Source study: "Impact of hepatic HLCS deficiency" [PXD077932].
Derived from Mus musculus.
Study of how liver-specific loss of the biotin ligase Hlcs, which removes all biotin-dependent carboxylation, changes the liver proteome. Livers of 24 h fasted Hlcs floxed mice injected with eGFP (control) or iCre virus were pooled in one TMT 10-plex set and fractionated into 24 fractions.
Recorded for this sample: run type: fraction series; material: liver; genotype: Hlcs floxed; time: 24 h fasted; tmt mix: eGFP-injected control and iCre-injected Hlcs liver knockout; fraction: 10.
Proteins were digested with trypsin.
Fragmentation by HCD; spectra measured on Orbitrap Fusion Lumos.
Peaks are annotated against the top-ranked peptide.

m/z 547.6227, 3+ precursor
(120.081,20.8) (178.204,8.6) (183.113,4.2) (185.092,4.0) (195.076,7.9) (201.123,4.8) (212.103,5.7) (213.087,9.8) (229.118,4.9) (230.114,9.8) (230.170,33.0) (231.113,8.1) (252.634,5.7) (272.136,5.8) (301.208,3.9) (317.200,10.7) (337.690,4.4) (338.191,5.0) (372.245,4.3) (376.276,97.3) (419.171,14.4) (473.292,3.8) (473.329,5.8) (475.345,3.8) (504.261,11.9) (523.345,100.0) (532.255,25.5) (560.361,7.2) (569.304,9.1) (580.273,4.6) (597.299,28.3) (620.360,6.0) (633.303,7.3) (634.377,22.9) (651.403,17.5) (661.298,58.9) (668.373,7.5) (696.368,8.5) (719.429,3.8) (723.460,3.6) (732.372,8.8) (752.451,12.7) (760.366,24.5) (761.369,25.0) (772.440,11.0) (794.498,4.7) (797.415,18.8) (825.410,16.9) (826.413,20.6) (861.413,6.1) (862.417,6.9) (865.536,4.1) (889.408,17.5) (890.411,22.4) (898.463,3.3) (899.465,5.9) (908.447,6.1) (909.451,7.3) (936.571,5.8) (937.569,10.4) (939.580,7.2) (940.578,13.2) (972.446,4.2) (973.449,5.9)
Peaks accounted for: 376.276 = y(1), 523.345 = y(2), 651.403 = y(3), 752.451 = y(4), 272.136 = b(2), 419.171 = b(3), 532.255 = b(4), 661.298 = b(5), 760.366 = b(6), 889.408 = b(7), 634.377 = y(3)-NH3, 597.299 = b(5)-CH4SO, 696.368 = b(6)-CH4SO, 825.410 = b(7)-CH4SO, 972.446 = b(8)-H2O, 504.261 = a(4), 633.303 = a(5), 732.372 = a(6), 861.413 = a(7), 201.123 = internal EV-CO, 212.103 = internal TQ-H2O, 229.118 = internal EV, 230.114 = internal TQ, 120.081 = imm F, 230.170 = whole tag
Leading candidate: RDM[Oxidation]IEVETQFK[TMT6plex], probability 99%
Calculated monoisotopic mass: 1639.8442 Da | Precursor mass error: +1.2 ppm | Share of listed intensity explained: 65% | Bonds covered: 9 of 10 | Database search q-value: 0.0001 | Measured neutral mass: 1639.846 Da